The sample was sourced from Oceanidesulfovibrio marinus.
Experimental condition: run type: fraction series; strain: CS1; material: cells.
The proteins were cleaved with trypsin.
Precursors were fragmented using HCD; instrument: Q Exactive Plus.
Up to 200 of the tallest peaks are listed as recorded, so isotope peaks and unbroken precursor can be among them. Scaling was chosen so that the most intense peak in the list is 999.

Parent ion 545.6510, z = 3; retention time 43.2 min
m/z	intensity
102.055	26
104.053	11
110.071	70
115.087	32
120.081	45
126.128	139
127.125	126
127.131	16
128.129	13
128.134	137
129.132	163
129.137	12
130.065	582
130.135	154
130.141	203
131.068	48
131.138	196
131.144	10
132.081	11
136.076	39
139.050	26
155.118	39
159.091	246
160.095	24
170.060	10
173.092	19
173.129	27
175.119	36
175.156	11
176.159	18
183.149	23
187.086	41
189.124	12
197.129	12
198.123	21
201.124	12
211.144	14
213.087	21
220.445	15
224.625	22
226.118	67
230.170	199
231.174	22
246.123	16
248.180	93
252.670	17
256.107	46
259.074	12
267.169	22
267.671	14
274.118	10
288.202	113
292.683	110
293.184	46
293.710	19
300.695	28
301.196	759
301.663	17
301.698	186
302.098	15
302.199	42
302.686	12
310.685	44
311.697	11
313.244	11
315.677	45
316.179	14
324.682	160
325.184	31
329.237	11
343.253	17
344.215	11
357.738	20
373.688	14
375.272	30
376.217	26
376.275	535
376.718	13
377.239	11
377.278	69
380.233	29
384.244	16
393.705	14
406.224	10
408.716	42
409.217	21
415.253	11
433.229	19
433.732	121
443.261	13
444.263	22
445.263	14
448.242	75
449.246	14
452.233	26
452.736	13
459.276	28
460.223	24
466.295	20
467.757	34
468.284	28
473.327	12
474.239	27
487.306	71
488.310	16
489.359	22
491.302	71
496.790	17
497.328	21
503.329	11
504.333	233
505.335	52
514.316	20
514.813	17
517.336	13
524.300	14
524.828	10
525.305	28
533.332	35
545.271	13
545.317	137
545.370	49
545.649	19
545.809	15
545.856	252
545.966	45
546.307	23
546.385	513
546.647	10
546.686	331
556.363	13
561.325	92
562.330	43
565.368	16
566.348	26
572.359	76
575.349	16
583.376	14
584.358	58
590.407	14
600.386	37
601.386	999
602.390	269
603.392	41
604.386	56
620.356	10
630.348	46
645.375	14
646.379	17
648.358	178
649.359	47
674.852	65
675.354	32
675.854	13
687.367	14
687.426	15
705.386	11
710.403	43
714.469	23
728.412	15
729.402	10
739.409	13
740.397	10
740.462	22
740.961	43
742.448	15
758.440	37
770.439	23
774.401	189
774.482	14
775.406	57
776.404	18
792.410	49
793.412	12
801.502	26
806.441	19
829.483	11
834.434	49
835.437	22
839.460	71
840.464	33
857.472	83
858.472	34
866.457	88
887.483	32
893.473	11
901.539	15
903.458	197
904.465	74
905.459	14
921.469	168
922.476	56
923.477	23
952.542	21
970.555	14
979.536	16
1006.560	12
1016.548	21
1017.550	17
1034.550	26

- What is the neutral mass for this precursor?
  In daltons, 1633.931, from (m/z − 1.00728) × 3.

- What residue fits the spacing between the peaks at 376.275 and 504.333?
  The residue matching the gap of 128.058 is glutamine (Q), residue mass 128.059.

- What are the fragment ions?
  y1 +K(+229.16) 376.28; y2 +Q 504.33; y2++ 252.67; y3 +P 601.39; y3++ 301.20; y4 +L 714.47; y4++ 357.74; y5 +S 801.50; b2 +(+229.16)-AM(+15.99) 448.24; b3 +I 561.33; b4 +S 648.36; b5 +W 834.43; b6 +S 921.47; b7 +L 1034.55; y2-NH3 487.31; y3-H2O 583.38; y3-NH3 584.36; y3-NH3++ 292.68; y6-NH3 970.56; b2-CH4SO 384.24; b3-CH4SO 497.33; b4-H2O 630.35; b5-CH4SO 770.44; b6-CH4SO 857.47; b6-H2O 903.46; b7-H2O 1016.55; a3 533.33; a5 806.44; a6 893.47; a7 1006.56; prec+++ 545.65; internal IS-CO 173.13; internal LP-CO 183.15; internal PQ-CO 198.12; internal IS 201.12; internal LP 211.14; internal PQ 226.12; internal SW-CO 246.12; internal SW-H2O 256.11; internal SW 274.12; immonium M 104.05; immonium W 159.09; tag ion 230.17; reporter ion 126.13; reporter ion 127.13; reporter ion 127.13; reporter ion 128.13; reporter ion 128.13; reporter ion 129.13; reporter ion 129.14; reporter ion 130.14; reporter ion 130.14; reporter ion 131.14; reporter ion 131.14; immonium W isotope 160.10; tag ion isotope 231.17; y3-NH3++ isotope 293.18; y3++ isotope 301.70; y3++ 2nd isotope 302.20; y1 isotope 377.28; b2 isotope 449.25; y2-NH3 isotope 488.31; y2 isotope 505.34; b3 isotope 562.33; y3 isotope 602.39; y3 2nd isotope 603.39; b4 isotope 649.36; b5 isotope 835.44; b6-CH4SO isotope 858.47; b6-H2O isotope 904.47; b6 isotope 922.48; b6 2nd isotope 923.48; b7-H2O isotope 1017.55

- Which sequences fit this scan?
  {"(+229.16)-AM(+15.99)ISWSLPQK(+229.16)": "99%"}
Looks chimeric with: (+229.16)-QTIWEM(+15.99)LDK(+229.16)/3 at m/z 546.64, with b2 459.28; y2 491.30; b3 572.36; y3 604.39; b4 758.44; b5 887.48